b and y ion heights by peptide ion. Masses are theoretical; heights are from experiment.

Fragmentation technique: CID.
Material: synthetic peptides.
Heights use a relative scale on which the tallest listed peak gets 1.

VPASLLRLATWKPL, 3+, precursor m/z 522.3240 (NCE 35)
179.128	0.006 "y3++"
197.128	0.054 "b2"
229.155	0.076 "y2"
268.166	0.023 "b3"
272.168	0.004 "y4++"
355.198	0.021 "b4"
357.250	0.052 "y3"
358.211	0.028 "y6++"
369.237	0.038 "b7++"
425.779	0.069 "b8++"
461.298	0.120 "b9++"
468.282	0.032 "b5"
543.329	0.024 "y4"
549.345	0.098 "y9++"
581.366	0.011 "b6"
604.861	0.012 "b11++"
605.887	0.107 "y10++"
644.377	0.093 "y5"
649.403	0.285 "y11++"
668.909	0.068 "b12++"
684.922	1.000 "y12++"
715.414	0.024 "y6"
717.435	0.036 "b13++"
733.448	0.572 "y13++"
737.467	0.008 "b7"
828.498	0.016 "y7"
850.551	0.007 "b8"
921.588	0.011 "b9"
984.599	0.001 "y8"
1022.636	0.005 "b10"
1097.683	0.001 "y9"
1208.715	0.012 "b11"
1210.767	0.006 "y10"

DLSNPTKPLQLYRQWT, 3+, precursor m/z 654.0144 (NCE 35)
229.118	0.111 "b2"
306.145	0.032 "y2"
316.150	0.051 "b3"
377.188	0.039 "y5++"
427.224	0.022 "b8++"
430.193	0.067 "b4"
433.730	0.031 "y6++"
434.203	0.043 "y3"
497.759	0.064 "y7++"
527.246	0.031 "b5"
547.796	0.095 "b10++"
554.301	0.071 "y8++"
590.305	0.126 "y4"
602.827	0.136 "y9++"
604.338	0.291 "b11++"
628.294	0.085 "b6"
666.875	0.040 "y10++"
685.869	0.180 "b12++"
717.399	0.055 "y11++"
753.368	0.209 "y5"
756.389	0.124 "b7"
763.920	0.123 "b13++"
765.925	1.000 "y12++"
822.946	0.678 "y13++"
827.949	0.338 "b14++"
853.441	0.044 "b8"
866.452	0.680 "y6"
866.462	0.680 "y14++"
920.989	0.821 "b15++"
923.005	0.026 "y15++"
966.525	0.054 "b9"
994.510	0.031 "y7"
1094.584	0.025 "b10"
1107.595	0.010 "y8"
1204.647	0.006 "y9"
1207.668	0.005 "b11"
1332.742	0.004 "y10"
1433.790	0.002 "y11"

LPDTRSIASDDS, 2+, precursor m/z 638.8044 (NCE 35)
211.144	0.018 "b2"
221.077	0.048 "y2"
326.171	0.064 "b3"
336.104	0.034 "y3"
392.222	0.007 "b7++"
423.136	0.096 "y4"
427.219	0.012 "b4"
427.740	0.036 "b8++"
471.256	0.023 "b9++"
476.223	0.069 "y9++"
494.173	0.127 "y5"
528.770	0.371 "b10++"
582.262	0.701 "y11++"
583.320	0.047 "b5"
586.283	1.000 "b11++"
607.257	0.045 "y6"
670.352	0.061 "b6"
694.289	0.019 "y7"
783.436	0.344 "b7"
850.390	0.023 "y8"
854.473	0.384 "b8"
941.505	0.097 "b9"
951.438	0.104 "y9"
1056.532	0.064 "b10"
1066.465	0.118 "y10"
1163.517	0.054 "y11"
1171.559	0.010 "b11"

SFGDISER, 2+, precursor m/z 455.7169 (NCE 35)
175.119	0.013 "y1"
235.108	0.323 "b2"
252.642	0.002 "y4++"
292.129	0.032 "b3"
304.162	0.017 "y2"
338.667	0.008 "y6++"
391.194	0.179 "y3"
407.156	0.081 "b4"
412.201	0.028 "y7++"
504.278	0.124 "y4"
520.240	0.091 "b5"
607.272	0.009 "b6"
619.305	0.053 "y5"
676.326	1.000 "y6"
736.315	0.012 "b7"
823.394	0.004 "y7"

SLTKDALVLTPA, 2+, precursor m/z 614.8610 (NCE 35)
187.108	0.361 "y2"
201.123	0.016 "b2"
288.155	0.452 "y3"
302.171	0.004 "b3"
365.211	0.013 "b7++"
401.239	0.157 "y4"
414.745	0.033 "b8++"
430.266	0.004 "b4"
464.279	0.028 "y9++"
471.287	0.069 "b9++"
500.308	0.149 "y5"
514.803	0.092 "y10++"
521.811	0.087 "b10++"
570.337	0.524 "b11++"
571.345	0.006 "y11++"
684.429	0.011 "y7"
729.414	0.146 "b7"
828.483	0.421 "b8"
941.567	0.848 "b9"
1028.599	0.011 "y10"
1042.614	1.000 "b10"

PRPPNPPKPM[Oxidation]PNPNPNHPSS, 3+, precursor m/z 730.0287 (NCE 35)
214.100	0.001 "y4++"
254.161	0.110 "b2"
281.658	0.002 "b5++"
290.135	0.174 "y3"
330.185	0.007 "b6++"
351.214	0.001 "b3"
376.670	0.001 "y7++"
378.711	0.007 "b7++"
425.196	0.004 "y8++"
427.194	0.016 "y4"
442.759	0.016 "b8++"
448.267	0.008 "b4"
482.218	0.002 "y9++"
491.285	0.013 "b9++"
530.744	0.020 "y10++"
541.237	0.005 "y5"
562.310	0.118 "b5"
564.803	0.058 "b10++"
604.262	0.041 "y11++"
613.329	0.032 "b11++"
638.289	0.115 "y6"
652.788	0.057 "y12++"
659.362	0.061 "b6"
670.351	0.155 "b12++"
716.836	0.003 "y13++"
752.332	0.006 "y7"
756.415	0.013 "b7"
765.362	0.004 "y14++"
775.898	0.097 "b14++"
813.888	0.028 "y15++"
824.425	0.027 "b15++"
849.385	0.188 "y8"
870.910	0.011 "y16++"
881.446	0.355 "b16++"
884.510	0.171 "b8"
919.436	0.070 "y17++"
949.976	1.000 "b17++"
963.428	0.012 "y9"
967.963	0.238 "y18++"
981.563	0.004 "b9"
998.502	0.008 "b18++"
1046.013	0.004 "y19++"
1060.481	0.123 "y10"
1128.598	0.018 "b10"
1207.516	0.002 "y11"
1225.651	0.001 "b11"
1304.569	0.019 "y12"
1339.694	0.002 "b12"
1432.664	0.001 "y13"
1436.747	0.001 "b13"
1529.717	0.001 "y14"
1626.769	0.001 "y15"
1647.842	0.001 "b15"

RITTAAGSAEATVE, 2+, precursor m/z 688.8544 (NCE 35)
247.129	0.261 "y2"
270.192	0.044 "b2"
348.177	0.170 "y3"
371.240	0.094 "b3"
379.711	0.013 "b8++"
415.230	0.029 "b9++"
419.214	0.216 "y4"
472.288	0.152 "b4"
479.751	0.294 "b10++"
515.270	0.374 "b11++"
543.325	0.566 "b5"
548.256	0.375 "y5"
565.794	0.804 "b12++"
614.362	0.609 "b6"
615.328	0.920 "b13++"
619.293	0.180 "y6"
671.383	0.419 "b7"
706.325	0.048 "y7"
758.416	0.387 "b8"
763.347	0.243 "y8"
829.453	0.569 "b9"
834.384	0.256 "y9"
905.421	0.073 "y10"
958.495	0.588 "b10"
1006.469	0.059 "y11"
1029.532	0.938 "b11"
1107.516	0.037 "y12"
1130.580	1.000 "b12"
1220.600	0.005 "y13"
1229.648	0.136 "b13"

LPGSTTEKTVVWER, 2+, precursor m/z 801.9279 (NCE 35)
268.166	0.010 "b3"
304.162	0.023 "y2"
355.198	0.011 "b4"
456.245	0.015 "b5"
458.243	0.008 "b9++"
459.264	0.006 "y7++"
490.241	0.108 "y3"
557.293	0.010 "b6"
557.311	0.010 "b11++"
574.309	0.021 "y9++"
589.309	0.110 "y4"
624.833	0.026 "y10++"
650.351	0.034 "b12++"
668.349	0.141 "y11++"
686.336	0.047 "b7"
688.378	0.113 "y5"
696.859	0.251 "y12++"
714.872	0.024 "b13++"
745.386	1.000 "y13++"
789.425	0.228 "y6"
814.430	0.032 "b8"
915.478	0.019 "b9"
917.520	0.220 "y7"
1014.547	0.048 "b10"
1046.563	0.123 "y8"
1113.615	0.070 "b11"
1147.611	0.126 "y9"
1248.658	0.069 "y10"
1299.694	0.022 "b12"
1335.690	0.035 "y11"
1392.712	0.100 "y12"
1428.737	0.037 "b13"
1489.765	0.007 "y13"

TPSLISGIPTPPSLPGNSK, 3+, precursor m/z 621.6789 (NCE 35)
199.108	0.065 "b2"
203.108	0.004 "y4++"
234.145	0.023 "y2"
251.635	0.021 "y5++"
286.140	0.022 "b3"
308.177	0.001 "y6++"
348.188	0.005 "y3"
399.224	0.131 "b4"
400.219	0.033 "y8++"
405.209	0.012 "y4"
448.745	0.092 "y9++"
499.269	0.011 "y10++"
502.262	0.193 "y5"
512.308	0.190 "b5"
547.796	0.036 "y11++"
599.340	0.210 "b6"
604.338	0.322 "y12++"
656.361	0.079 "b7"
702.378	0.049 "y7"
769.445	0.855 "b8"
789.448	0.004 "y16++"
799.431	1.000 "y8"
832.965	0.056 "y17++"
866.498	0.007 "b9"
881.491	0.007 "y18++"
896.484	0.025 "y9"
967.546	0.134 "b10"
997.531	0.007 "y10"
1064.599	0.001 "b11"
1094.584	0.006 "y11"
1351.722	0.001 "y14"
1577.890	0.001 "y16"

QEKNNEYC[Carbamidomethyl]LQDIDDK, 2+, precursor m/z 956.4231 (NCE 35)
377.167	0.340 "y3"
386.203	0.034 "b3"
490.251	1.000 "y4"
500.246	0.076 "b4"
585.261	0.055 "y9++"
590.259	0.073 "b9++"
605.278	0.805 "y5"
614.289	0.046 "b5"
654.288	0.022 "b10++"
706.804	0.049 "y11++"
733.336	0.421 "y6"
743.332	0.190 "b6"
763.825	0.096 "y12++"
768.343	0.075 "b12++"
825.857	0.111 "b13++"
827.872	0.914 "y13++"
846.420	0.491 "y7"
883.370	0.644 "b14++"
892.394	0.729 "y14++"
906.395	0.142 "b7"
1006.451	0.636 "y8"
1066.426	0.131 "b8"
1169.514	0.908 "y9"
1179.510	0.044 "b9"
1298.557	0.173 "y10"
1307.568	0.133 "b10"
1412.600	0.222 "y11"
1422.595	0.208 "b11"
1526.643	0.454 "y12"
1535.679	0.043 "b12"
1650.706	0.307 "b13"
1654.738	0.059 "y13"
1765.733	0.035 "b14"

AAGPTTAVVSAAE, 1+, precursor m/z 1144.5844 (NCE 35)
377.167	0.002 "y4"
398.203	0.010 "b5"
476.235	0.005 "y5"
499.251	0.045 "b6"
570.288	0.083 "b7"
575.304	0.022 "y6"
646.341	0.019 "y7"
669.357	0.263 "b8"
747.388	0.023 "y8"
768.425	0.566 "b9"
848.436	0.003 "y9"
855.457	0.248 "b10"
926.494	0.752 "b11"
945.489	0.051 "y10"
997.531	1.000 "b12"
1002.510	0.185 "y11"
1073.547	0.004 "y12"

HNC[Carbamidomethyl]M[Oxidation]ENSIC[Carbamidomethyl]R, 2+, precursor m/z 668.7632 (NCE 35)
252.109	0.503 "b2"
335.150	0.166 "y2"
344.613	0.071 "b5++"
448.234	0.148 "y3"
463.197	0.036 "y7++"
535.266	0.270 "y4"
543.212	0.180 "y8++"
559.175	0.037 "b4"
581.707	0.118 "b9++"
600.234	0.853 "y9++"
649.309	0.324 "y5"
688.218	0.190 "b5"
778.351	0.212 "y6"
802.261	0.078 "b6"
889.293	0.052 "b7"
925.387	0.445 "y7"
1002.377	0.111 "b8"
1085.417	1.000 "y8"
1162.407	0.188 "b9"
1199.460	0.372 "y9"